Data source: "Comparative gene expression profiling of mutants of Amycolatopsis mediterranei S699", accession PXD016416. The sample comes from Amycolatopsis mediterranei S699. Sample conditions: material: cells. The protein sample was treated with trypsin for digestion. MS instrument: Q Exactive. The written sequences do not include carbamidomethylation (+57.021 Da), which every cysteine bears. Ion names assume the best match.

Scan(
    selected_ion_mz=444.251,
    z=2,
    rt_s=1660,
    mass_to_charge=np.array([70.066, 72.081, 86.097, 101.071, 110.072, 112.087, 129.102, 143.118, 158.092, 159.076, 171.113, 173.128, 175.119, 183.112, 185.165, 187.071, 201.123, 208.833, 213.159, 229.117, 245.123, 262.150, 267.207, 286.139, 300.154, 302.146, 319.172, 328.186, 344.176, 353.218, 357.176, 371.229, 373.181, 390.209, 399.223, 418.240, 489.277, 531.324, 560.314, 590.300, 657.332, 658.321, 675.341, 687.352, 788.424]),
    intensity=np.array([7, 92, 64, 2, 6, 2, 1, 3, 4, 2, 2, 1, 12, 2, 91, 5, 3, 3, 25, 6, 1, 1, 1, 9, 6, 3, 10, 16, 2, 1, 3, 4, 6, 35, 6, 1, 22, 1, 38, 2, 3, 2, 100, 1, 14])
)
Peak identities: 175.12 is y1, 262.15 is y2, 319.17 is y3, 390.21 is y4, 489.28 is y5, 560.31 is y6, 675.34 is y7, 788.42 is y8, 213.16 is b2, 328.19 is b3, 399.22 is b4, 158.09 is y1-NH3, 245.12 is y2-NH3, 302.15 is y3-NH3, 373.18 is y4-NH3, 657.33 is y7-H2O, 185.17 is a2, 371.23 is a4, 143.12 is int AV-CO, 159.08 is int DA-CO, 171.11 is int AV, 187.07 is int DA, 201.12 is int LD-CO, 229.12 is int LD, 286.14 is int DAV, 300.15 is int LDA, 357.18 is int DAVA, 72.08 is imm. V, 86.10 is imm. L/I, 112.09 is imm. R-NH3
Possible sequences:
#1 VLDAVAGSR (99%)
PTMs: none
Elemental formula: C37H66N12O13
Calculated monoisotopic mass: 886.4872 Da
Matched intensity: 95%
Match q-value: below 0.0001
Protein's organism: Amycolatopsis mediterranei
Precursor neutral mass: 886.487 Da